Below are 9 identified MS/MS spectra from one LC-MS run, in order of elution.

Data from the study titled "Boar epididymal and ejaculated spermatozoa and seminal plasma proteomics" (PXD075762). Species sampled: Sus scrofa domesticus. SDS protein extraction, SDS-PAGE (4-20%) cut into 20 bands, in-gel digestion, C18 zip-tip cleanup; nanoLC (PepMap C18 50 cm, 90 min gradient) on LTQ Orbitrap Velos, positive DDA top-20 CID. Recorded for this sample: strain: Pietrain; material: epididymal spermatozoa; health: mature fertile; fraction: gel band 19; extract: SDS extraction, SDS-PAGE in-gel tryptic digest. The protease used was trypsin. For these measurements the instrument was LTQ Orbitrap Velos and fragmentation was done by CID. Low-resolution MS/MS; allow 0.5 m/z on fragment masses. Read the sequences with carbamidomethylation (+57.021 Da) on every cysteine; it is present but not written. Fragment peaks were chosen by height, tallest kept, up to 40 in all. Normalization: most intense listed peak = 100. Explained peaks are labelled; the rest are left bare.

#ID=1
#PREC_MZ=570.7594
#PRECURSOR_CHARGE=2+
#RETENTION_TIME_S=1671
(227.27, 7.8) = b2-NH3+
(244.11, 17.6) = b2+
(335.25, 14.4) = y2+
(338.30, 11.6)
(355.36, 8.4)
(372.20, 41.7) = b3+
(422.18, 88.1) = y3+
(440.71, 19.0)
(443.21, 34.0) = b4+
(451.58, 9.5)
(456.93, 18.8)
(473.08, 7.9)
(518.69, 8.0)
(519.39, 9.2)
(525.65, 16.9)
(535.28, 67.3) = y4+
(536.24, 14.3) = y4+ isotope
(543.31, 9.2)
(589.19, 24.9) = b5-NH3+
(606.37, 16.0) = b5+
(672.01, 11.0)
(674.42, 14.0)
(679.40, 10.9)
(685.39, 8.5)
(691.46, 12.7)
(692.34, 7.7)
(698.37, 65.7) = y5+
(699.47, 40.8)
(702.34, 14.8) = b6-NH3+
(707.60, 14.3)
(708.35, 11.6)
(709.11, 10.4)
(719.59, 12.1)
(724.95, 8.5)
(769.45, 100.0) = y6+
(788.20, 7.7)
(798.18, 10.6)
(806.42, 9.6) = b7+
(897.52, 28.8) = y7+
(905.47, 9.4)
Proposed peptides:
  NEQAYLSCR (prob. 99%)
Matched intensity: 64%
Protein's organism: Sus scrofa
Order taken from the database: N1-E2, C8-R9

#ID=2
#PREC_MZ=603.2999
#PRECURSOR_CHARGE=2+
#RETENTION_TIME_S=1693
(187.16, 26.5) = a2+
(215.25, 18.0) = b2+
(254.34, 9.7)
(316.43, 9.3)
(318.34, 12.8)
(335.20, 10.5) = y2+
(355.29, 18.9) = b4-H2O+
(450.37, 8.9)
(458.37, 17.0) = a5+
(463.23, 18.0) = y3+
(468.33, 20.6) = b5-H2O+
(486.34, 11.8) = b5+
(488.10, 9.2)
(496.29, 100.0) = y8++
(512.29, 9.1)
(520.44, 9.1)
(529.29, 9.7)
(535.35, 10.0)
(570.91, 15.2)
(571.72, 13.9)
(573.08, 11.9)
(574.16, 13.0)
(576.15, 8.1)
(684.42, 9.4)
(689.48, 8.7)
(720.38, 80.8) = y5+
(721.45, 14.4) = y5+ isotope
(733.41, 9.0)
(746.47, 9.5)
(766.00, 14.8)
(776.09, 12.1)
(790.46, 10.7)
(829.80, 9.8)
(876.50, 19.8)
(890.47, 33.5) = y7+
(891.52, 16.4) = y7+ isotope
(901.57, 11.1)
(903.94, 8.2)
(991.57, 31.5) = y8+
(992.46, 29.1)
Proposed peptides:
  TITGLQEQCR (prob. 99%)
Matched intensity: 58%
Protein's organism: Sus scrofa
Order taken from the database: T1-I2, G4-L5, Q6-E7, C9-R10

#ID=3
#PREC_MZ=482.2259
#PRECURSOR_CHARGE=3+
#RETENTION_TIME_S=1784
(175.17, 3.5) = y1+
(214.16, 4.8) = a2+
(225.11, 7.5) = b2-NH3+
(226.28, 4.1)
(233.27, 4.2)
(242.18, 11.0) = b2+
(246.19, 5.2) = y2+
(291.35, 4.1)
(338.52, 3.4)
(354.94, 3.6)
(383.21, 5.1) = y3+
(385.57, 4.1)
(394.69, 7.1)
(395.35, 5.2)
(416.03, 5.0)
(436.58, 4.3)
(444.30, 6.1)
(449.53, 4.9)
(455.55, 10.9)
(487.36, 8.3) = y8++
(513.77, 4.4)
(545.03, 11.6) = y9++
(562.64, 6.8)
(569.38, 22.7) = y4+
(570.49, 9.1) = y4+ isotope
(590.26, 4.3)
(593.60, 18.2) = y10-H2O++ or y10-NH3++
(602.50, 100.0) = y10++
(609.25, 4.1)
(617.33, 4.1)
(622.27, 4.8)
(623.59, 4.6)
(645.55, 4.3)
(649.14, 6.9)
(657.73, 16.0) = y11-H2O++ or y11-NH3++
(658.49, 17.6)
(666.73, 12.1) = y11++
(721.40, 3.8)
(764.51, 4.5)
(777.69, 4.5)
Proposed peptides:
  LQDDGM[+15.9949]TVWHAR (prob. 99%)
Matched intensity: 62%
Order taken from the database: G5-V8

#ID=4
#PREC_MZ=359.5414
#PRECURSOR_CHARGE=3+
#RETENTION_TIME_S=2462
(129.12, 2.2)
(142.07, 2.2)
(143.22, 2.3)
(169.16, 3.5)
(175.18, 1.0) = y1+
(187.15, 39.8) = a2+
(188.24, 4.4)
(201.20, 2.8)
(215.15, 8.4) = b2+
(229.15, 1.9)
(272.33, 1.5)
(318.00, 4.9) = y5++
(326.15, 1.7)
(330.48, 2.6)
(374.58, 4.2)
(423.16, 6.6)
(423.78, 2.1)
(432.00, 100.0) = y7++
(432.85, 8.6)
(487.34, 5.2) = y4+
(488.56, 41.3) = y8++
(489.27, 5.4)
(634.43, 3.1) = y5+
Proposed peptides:
  TLDIFKSPR (prob. 99%)
Matched intensity: 80%
Order taken from the database: D3-I4, K6-P8

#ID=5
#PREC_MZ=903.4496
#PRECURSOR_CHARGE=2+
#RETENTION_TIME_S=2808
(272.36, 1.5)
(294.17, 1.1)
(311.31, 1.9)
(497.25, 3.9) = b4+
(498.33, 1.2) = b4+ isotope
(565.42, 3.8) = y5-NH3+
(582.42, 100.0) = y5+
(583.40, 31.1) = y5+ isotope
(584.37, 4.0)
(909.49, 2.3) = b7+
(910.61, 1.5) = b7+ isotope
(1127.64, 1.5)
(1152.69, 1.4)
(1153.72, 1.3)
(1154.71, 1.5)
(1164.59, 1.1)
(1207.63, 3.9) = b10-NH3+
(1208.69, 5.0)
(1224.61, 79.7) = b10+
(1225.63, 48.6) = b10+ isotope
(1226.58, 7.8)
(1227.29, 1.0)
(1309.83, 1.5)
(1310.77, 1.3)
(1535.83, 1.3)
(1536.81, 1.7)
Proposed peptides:
  RNPEPWETVDPNVPR (prob. 90%)
Matched intensity: 89%
Order taken from the database: R1-E4, P5-E7, T8-D10, P11-R15

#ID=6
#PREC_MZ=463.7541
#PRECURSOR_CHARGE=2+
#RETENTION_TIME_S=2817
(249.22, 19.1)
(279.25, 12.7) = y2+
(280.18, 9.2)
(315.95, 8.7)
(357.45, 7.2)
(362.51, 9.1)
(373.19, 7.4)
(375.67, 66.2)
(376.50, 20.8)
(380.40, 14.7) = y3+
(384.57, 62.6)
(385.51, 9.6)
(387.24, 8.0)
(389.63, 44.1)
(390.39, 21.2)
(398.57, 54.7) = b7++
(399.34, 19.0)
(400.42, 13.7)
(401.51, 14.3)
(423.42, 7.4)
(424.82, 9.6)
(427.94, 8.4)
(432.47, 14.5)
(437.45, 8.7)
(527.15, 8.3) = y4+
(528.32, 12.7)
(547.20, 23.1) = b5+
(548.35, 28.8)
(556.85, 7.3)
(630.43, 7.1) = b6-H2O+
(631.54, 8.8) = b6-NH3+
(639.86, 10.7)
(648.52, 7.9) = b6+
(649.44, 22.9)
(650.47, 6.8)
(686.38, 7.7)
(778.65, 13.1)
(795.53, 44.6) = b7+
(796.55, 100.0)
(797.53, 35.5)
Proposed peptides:
  KGTIM[+15.9949]TFL (prob. 99%)
Matched intensity: 22%
Protein's organism: Sus scrofa
Order taken from the database: K1-I4

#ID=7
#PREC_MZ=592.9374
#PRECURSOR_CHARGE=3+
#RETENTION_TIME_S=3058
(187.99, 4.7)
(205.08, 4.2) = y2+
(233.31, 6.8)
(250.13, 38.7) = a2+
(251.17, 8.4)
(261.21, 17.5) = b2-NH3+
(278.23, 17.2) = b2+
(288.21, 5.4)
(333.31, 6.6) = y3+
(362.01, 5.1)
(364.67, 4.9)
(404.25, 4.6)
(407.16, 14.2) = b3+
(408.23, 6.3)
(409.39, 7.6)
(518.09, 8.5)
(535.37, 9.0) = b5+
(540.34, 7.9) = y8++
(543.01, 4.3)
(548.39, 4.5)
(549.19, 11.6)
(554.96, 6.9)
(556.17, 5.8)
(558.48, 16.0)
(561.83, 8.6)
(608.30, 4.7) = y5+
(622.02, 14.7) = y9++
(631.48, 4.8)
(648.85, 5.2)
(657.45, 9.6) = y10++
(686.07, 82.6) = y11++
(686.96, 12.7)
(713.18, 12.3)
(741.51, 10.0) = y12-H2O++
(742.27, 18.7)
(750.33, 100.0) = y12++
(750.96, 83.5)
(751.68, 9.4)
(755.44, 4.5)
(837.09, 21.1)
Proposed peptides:
  NYEGAYREWFQKEG (prob. 99%)
Matched intensity: 54%
Order taken from the database: N1-Y2, R7-W9, F10-Q11, E13-G14

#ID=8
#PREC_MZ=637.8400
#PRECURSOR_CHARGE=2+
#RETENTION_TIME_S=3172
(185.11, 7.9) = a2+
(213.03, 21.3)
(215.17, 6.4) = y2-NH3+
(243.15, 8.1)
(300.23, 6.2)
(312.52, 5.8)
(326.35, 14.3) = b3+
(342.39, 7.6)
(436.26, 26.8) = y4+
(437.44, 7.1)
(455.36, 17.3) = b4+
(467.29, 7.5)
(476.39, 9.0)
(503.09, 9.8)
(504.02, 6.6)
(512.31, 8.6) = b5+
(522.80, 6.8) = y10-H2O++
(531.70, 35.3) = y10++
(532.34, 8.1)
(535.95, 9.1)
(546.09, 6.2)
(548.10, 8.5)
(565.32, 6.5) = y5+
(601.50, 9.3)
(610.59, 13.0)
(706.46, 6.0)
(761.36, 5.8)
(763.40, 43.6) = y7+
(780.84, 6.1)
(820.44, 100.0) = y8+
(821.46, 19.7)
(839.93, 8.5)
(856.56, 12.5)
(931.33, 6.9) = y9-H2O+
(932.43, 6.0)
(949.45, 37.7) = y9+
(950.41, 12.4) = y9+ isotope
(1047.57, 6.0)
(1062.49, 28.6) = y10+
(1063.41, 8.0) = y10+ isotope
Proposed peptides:
  VLLEGPTEGFGR (prob. 99%)
Matched intensity: 63%
Order taken from the database: V1-L2, P6-T7, G9-R12

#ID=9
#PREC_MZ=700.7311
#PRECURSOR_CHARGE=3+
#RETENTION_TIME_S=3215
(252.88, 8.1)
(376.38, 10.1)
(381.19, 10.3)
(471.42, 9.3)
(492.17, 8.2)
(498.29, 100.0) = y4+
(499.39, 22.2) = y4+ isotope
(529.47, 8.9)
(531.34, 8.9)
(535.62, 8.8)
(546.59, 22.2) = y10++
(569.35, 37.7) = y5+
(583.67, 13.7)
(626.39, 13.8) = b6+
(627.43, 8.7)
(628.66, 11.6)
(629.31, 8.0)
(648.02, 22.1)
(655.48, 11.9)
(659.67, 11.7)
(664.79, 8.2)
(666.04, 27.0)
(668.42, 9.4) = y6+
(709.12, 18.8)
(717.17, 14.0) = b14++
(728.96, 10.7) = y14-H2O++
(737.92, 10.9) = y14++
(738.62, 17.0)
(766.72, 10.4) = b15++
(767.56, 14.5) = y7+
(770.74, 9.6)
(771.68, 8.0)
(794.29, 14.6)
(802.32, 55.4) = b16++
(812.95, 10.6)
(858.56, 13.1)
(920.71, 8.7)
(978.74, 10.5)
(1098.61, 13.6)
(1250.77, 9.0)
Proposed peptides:
  DIAKVVPANTPVQVVAPPER (prob. 90%)
Matched intensity: 49%
Order taken from the database: D1-V6, P7-T10, P11-Q13, P17-R20